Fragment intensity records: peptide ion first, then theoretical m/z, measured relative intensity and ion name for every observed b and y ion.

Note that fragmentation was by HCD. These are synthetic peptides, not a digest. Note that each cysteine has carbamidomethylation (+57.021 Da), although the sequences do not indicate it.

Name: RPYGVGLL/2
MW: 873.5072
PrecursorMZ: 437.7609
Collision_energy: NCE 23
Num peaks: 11
132.102 55 y1
245.186 8 y2
254.161 5 b2
302.207 3 y3
315.672 11 b6++
372.214 25 b7++
417.224 2 b3
474.246 3 b4
573.314 18 b5
630.336 76 b6
743.420 100 b7

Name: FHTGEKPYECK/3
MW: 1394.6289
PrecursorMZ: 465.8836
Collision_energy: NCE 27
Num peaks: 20
147.113 4 y1
285.135 63 b2
307.143 19 y2
348.655 46 y5++
386.182 8 b3
399.201 3 b7++
412.702 4 y6++
436.186 6 y3
443.204 2 b4
477.223 1 y7++
505.734 13 y8++
545.254 4 b9++
556.258 100 y9++
572.246 10 b5
599.249 14 y4
624.788 14 y10++
696.302 45 y5
700.341 5 b6
824.397 3 y6
1010.461 1 y8

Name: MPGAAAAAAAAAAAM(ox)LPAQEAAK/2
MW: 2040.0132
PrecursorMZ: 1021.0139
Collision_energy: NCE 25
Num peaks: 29
289.187 9 y3
418.230 7 y4
428.196 8 b5
499.233 20 b6
570.270 47 b7
641.308 39 b8
712.345 60 b9
714.378 100 y7
783.382 63 b10
827.462 36 y8
854.419 61 b11
925.456 46 b12
955.494 9 y22++
974.498 35 y9
996.493 55 b13
1045.535 69 y10
1067.530 23 b14
1116.572 75 y11
1187.609 81 y12
1214.566 34 b15
1258.646 71 y13
1327.650 45 b16
1329.683 77 y14
1400.720 46 y15
1471.757 39 y16
1542.794 31 y17
1613.832 9 y18
1684.869 11 y19
1752.841 8 b20

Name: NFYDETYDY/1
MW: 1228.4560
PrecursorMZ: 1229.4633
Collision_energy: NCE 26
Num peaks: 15
182.081 2 y1
262.119 84 b2
297.108 15 y2
425.182 100 b3
460.171 19 y3
540.209 70 b4
561.219 16 y4
669.251 73 b5
690.262 11 y5
770.299 87 b6
805.289 7 y6
933.362 27 b7
968.352 16 y7
1048.389 34 b8
1115.420 3 y8

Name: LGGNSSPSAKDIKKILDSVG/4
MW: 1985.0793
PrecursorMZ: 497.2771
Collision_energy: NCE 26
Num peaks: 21
171.113 40 b2
175.108 12 y2
228.134 7 b3
342.177 8 b4
429.209 15 b5
486.808 44 y9++
490.956 14 y14+++
507.746 34 b11++
575.656 7 b17+++
586.991 10 y17+++
604.667 91 b18+++
605.999 21 y18+++
625.006 72 y19+++
637.690 12 b19+++
643.888 7 y12++
687.404 8 y13++
731.430 5 y7
735.930 100 y14++
748.925 7 b15++
779.446 14 y15++
822.962 16 y16++

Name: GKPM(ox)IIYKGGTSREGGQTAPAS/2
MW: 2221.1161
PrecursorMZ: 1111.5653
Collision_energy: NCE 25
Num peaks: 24
186.124 2 b2
274.140 10 y3
345.177 2 y4
430.212 3 b4
543.296 6 b5
656.380 11 b6
819.443 5 b7
888.957 5 b17++
939.481 10 b18++
947.538 13 b8
973.470 2 y10
974.999 70 b19++
1004.560 3 b9
1019.007 100 y20++
1023.525 3 b20++
1059.044 22 b21++
1060.502 3 y11
1061.581 2 b10
1083.055 3 y21++
1218.571 4 y13
1275.592 24 y14
1403.687 8 y15
1566.751 9 y16
1679.835 6 y17

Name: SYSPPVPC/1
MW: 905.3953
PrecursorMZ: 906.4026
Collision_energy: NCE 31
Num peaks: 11
179.048 9 y1
251.103 3 b2
276.101 100 y2
338.135 3 b3
375.170 2 y3
435.187 3 b4
472.222 3 y4
532.240 8 b5
569.275 96 y5
631.309 19 b6
656.307 1 y6

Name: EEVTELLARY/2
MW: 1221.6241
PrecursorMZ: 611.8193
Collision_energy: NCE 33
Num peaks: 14
182.081 3 y1
259.092 51 b2
338.182 11 y2
358.161 5 b3
409.219 28 y3
433.243 1 y7++
459.209 2 b4
522.303 45 y4
588.251 2 b5
635.388 58 y5
764.430 51 y6
865.478 100 y7
964.546 41 y8
1093.589 1 y9

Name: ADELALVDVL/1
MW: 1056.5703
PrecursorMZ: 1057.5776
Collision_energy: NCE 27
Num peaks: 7
316.114 19 b3
429.198 49 b4
500.235 97 b5
613.319 100 b6
712.388 48 b7
827.415 44 b8
926.483 11 b9

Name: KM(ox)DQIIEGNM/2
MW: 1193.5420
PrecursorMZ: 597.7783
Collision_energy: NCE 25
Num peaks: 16
150.058 29 y1
264.101 20 y2
276.138 5 b2
321.123 20 y3
373.199 7 b6++
437.721 15 b7++
450.165 25 y4
466.231 8 b8++
519.223 9 b4
523.253 12 b9++
563.249 17 y5
632.307 70 b5
745.391 100 b6
874.434 53 b7
931.455 27 b8
1045.498 23 b9